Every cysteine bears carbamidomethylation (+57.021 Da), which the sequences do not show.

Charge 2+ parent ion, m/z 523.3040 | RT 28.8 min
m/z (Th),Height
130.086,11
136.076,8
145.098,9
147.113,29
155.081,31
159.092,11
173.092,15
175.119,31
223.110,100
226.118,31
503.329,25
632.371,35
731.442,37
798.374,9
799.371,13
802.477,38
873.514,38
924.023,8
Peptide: ATAAVESLKR [0.99]
Modifications: none; Elemental formula: C44H80N14O15; Monoisotopic mass: 1044.5928 Da; Precursor error: +0.7 ppm; Explained intensity: 61%; Protein's organism: Cajanus cajan
Annotated peaks:
m/z 175.119: y(1)
m/z 503.329: y(4)
m/z 632.371: y(5)
m/z 731.442: y(6)
m/z 802.477: y(7)
m/z 873.514: y(8)
m/z 173.092: b(2)
m/z 155.081: b(2)-18
m/z 226.118: b(3)-18
m/z 145.098: a(2)

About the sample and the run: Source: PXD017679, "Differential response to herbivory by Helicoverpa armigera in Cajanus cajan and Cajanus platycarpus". The biological source of the sample is Cajanus cajan. The sample: material: leaf. Protein digestion was performed with trypsin. Measurements were performed with Q Exactive HF as the instrument.